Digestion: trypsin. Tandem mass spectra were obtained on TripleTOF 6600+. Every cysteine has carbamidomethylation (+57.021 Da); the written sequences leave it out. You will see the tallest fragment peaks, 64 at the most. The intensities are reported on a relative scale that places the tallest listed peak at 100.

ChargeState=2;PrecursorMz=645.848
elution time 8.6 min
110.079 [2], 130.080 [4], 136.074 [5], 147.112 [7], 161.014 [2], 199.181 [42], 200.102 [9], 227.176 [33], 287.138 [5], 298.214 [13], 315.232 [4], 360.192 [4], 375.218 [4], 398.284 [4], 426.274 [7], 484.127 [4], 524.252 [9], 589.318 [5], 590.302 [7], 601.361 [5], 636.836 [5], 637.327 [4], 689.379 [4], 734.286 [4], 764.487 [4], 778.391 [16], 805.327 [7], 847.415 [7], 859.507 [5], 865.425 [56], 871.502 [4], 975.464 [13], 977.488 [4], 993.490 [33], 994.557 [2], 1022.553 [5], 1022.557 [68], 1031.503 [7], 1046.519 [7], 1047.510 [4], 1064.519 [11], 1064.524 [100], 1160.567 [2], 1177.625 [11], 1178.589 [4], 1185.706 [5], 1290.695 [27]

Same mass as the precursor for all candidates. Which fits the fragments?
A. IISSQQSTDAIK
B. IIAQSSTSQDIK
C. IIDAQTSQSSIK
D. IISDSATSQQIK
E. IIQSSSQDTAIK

Candidate B: IIAQSSTSQDIK.

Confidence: high
Peak assignments: y1 at 147.112; a2 at 199.181; AQ internal at 200.102; b2 at 227.176; b3 at 298.214; y3 at 375.218; b4 at 426.274; y10-NH3++ at 524.252; y11++ at 589.318; precursor-H2O++ at 636.836; precursor-NH3++ at 637.327; y7 at 778.391; y8-H2O at 847.415; y8 at 865.425; y9-H2O at 975.464; y9 at 993.490; b10 at 1031.503; y10-H2O at 1046.519; y10-NH3 at 1047.510; y10 at 1064.524; y11-NH3 at 1160.567; y11 at 1177.625; precursor at 1290.695